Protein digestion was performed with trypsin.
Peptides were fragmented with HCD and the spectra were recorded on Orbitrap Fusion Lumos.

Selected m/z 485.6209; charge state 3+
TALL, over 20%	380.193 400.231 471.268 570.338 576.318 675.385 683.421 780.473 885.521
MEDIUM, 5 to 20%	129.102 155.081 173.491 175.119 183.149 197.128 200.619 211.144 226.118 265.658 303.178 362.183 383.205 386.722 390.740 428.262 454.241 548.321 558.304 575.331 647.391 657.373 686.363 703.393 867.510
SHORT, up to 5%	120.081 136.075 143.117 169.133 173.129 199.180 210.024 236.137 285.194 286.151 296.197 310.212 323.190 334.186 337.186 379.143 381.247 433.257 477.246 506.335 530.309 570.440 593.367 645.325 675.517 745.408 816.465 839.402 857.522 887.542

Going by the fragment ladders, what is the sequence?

The precursor at m/z 485.6209 with charge 3+ has a neutral mass of 1453.841 Da.

y series | from C-terminus | start H2O + H+ (19.018):
y1 175.119: +156.101 = R
y2 303.178: +128.059 = Q
y3 400.231: +97.053 = P
y4 471.268: +71.037 = A
y5 570.338: +99.070 = V
y6 683.421: +113.083 = L/I
y7 780.473: +97.052 = P
Subtract the last y ion from the whole peptide (MH+): 674.38 = a gap of unknown composition

Starting from a proton (1.007), the b series reads from the N-terminus:
b ion 380.193: +379.186 = a gap of unknown composition
b ion 477.246: +97.053 = P
b ion 576.318: +99.072 = V
b ion 675.385: +99.067 = V
b ion 885.521: +210.136 = a gap that could be L/I + P

Putting the steps together: (379.186 Da)PVVPLVAPQR. This is not a full sequence. Any L could be I.

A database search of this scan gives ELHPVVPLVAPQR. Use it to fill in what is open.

The gap of 379.186 is ELH, calculated 379.186.
Total: 1453.841 Da calculated, 1453.841 Da from the precursor.

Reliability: secure, 99%
Ion assignments:
| m/z | ion |
|---|---|
| 570.338 | y5 |
| 675.385 | b6 |
| 471.268 | y4 |
| 400.231 | y3 |
| 380.193 | b3 |
| 885.521 | b8 |
| 576.318 | b5 |
| 780.473 | y7 |
| 683.421 | y6 |
| 383.205 | y3-17 |
| 175.119 | y1 |
| 200.619 | y3^2+ |
| 183.149 | internal-PL-28 |
| 657.373 | b6-18 |
| 386.722 | b7^2+ |
| 211.144 | internal-PL |
| 362.183 | b3-18 |
| 558.304 | b5-18 |
| 647.391 | a6 |
| 197.128 | internal-PV |
| 548.321 | a5 |
| 226.118 | internal-PQ |
| 303.178 | y2 |
| 454.241 | y4-17 |
| 390.740 | y7^2+ |
| 867.510 | b8-18 |
| 477.246 | b4 |
| 236.137 | y4^2+ |
| 506.335 | internal-PVVPL |
| 310.212 | internal-VPL |
| 286.151 | y2-17 |
| 296.197 | internal-PVV |
| 857.522 | a8 |
| 169.133 | internal-PV-28 |
| 433.257 | internal-HPVV |
| 334.186 | internal-HPV |
| 381.247 | internal-PLVA |